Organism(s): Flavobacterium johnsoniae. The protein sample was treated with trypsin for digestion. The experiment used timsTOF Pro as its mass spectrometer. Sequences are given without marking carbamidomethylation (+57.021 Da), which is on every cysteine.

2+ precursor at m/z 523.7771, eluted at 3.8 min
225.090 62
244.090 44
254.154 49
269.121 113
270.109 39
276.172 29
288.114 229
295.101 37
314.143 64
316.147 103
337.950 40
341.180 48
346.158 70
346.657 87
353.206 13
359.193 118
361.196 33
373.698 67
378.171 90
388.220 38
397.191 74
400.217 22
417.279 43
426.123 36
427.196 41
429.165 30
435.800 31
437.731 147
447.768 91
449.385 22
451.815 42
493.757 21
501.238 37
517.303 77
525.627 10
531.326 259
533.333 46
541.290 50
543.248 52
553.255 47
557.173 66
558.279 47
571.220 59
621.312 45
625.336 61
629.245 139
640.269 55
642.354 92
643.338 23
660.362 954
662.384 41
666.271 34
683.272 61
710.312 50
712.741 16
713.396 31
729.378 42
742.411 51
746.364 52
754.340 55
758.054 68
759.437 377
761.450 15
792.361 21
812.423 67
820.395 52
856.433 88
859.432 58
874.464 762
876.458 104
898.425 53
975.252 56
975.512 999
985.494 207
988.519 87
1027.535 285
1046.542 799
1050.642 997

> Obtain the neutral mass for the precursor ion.
(m/z − 1.00728) × 2 = 1045.540 Da.

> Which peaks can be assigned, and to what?
244.090 is internal-EN, 270.109 is b3-H2O, 288.114 is b3, 316.147 is internal-TDV, 417.279 is y4, 437.731 is y8^2+, 531.326 is y5, 642.354 is y6-H2O, 643.338 is y6-NH3, 660.362 is y6, 742.411 is y7-NH3, 754.340 is b8-H2O, 759.437 is y7, 874.464 is y8, 975.512 is y9, 1046.542 is p

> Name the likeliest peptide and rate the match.
ATDVENAAKK (prob. 99%)

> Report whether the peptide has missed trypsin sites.
Yes, 1; the enzyme did not cut after K9.

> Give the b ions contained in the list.
b3.